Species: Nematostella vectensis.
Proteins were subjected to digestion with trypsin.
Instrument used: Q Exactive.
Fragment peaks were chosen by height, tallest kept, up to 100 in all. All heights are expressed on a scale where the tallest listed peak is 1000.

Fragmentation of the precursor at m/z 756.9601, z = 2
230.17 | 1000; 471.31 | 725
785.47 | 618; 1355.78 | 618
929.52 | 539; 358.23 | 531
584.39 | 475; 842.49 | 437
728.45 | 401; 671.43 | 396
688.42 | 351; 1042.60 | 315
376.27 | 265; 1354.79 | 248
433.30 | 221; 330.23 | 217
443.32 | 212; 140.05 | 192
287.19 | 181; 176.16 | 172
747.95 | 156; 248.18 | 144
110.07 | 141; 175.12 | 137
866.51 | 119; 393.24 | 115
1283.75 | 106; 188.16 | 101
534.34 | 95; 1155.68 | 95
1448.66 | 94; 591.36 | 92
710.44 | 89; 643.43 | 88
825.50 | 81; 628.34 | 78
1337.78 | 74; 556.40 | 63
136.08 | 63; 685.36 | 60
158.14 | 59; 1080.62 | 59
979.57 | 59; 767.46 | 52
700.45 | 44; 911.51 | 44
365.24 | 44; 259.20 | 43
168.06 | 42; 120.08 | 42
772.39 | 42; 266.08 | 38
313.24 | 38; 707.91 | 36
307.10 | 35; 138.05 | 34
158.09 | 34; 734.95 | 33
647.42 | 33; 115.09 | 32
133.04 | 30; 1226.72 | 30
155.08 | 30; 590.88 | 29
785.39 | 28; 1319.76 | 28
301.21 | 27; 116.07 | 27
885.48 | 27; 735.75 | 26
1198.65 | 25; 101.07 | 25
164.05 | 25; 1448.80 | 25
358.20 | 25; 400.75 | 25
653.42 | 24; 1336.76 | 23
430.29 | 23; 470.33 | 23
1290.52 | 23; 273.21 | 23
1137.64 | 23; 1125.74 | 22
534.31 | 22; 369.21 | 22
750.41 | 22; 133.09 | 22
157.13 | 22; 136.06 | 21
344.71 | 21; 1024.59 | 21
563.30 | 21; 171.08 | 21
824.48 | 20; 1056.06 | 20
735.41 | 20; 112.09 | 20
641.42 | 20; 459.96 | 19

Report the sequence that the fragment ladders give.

Precursor at m/z 756.9601 and 2+, hence neutral mass 1511.906 Da.

Reading from the C-terminal end, the y series starts at water plus a proton (19.018):
y1 376.27: +357.25 = K(+229.16)
y2 433.30: +57.03 = G
y3 534.34: +101.04 = T
y4 591.36: +57.02 = G
y5 688.42: +97.06 = P
y6 785.47: +97.05 = P
y7 842.49: +57.02 = G
y8 929.52: +87.03 = S
y9 1042.60: +113.08 = L/I
y10 1155.68: +113.08 = L/I
y11 1226.72: +71.04 = A
From the end of the y ladder to the whole peptide (MH+): 286.19 = G with the terminal +229.16

From a start of one proton (1.007), the b ions read from the N-terminal end:
b1 287.19: +286.18 = G with the terminal +229.16
b2 358.23: +71.04 = A
b3 471.31: +113.08 = L/I
b4 584.39: +113.08 = L/I
b5 671.43: +87.04 = S
b6 728.45: +57.02 = G
b7 825.50: +97.05 = P
b9 979.57: +154.07 = a gap that could be G + P
b10 1080.62: +101.05 = T
b11 1137.64: +57.02 = G
Step from the last b ion to MH+ less water: 357.26 = K(+229.16)

The matching peptide is (tmt)-GAILSGPPGTGK(tmt); 1511.908 Da is its calculated mass. Telling L from I takes more than these masses.

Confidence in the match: 0.99
Fragment assignments:
376.27: y1
433.30: y2
534.34: y3
591.36: y4
688.42: y5
785.47: y6
393.24: y6^2
842.49: y7
929.52: y8
1042.60: y9
1155.68: y10
1226.72: y11
287.19: b1
358.23: b2
471.31: b3
584.39: b4
671.43: b5
728.45: b6
825.50: b7
979.57: b9
1080.62: b10
1137.64: b11
767.46: y6-H2O
824.48: y7-H2O
911.51: y8-H2O
1024.59: y9-H2O
653.42: b5-H2O
710.44: b6-H2O
259.20: a1
330.23: a2
443.32: a3
556.40: a4
643.43: a5
700.45: a6
747.95: p-H2O^2
155.08: GP internal
230.17: tag ion